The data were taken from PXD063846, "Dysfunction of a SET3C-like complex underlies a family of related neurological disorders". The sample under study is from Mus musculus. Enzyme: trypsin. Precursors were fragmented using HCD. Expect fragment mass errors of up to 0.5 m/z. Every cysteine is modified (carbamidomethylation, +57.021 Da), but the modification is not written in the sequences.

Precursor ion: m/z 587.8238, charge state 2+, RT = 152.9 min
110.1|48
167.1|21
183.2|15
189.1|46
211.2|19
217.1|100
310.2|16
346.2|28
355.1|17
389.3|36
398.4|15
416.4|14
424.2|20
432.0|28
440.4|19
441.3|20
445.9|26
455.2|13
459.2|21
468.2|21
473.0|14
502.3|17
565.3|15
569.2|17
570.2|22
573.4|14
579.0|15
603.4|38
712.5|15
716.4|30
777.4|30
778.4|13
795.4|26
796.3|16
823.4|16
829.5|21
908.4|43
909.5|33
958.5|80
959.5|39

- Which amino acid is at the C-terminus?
  K = lysine.

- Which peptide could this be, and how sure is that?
  ESELTRLQAK (85%)

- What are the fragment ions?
  189.1: a2, 217.1: b2, 346.2: y3 or b3, 441.3: y4-H2O, 459.2: b4 or y4, 579.0: p-H2O++, 716.4: y6, 829.5: y7, 958.5: y8, 959.5: y8 13C

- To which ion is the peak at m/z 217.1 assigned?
  m/z 217.1 is assigned as b2, that is, the first 2 residues (ES), charge 1+.

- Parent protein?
  Coiled-coil domain-containing protein 18 (Ccdc18, Q640L5), residues 1296 to 1305.

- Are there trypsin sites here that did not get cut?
  1, located after R6.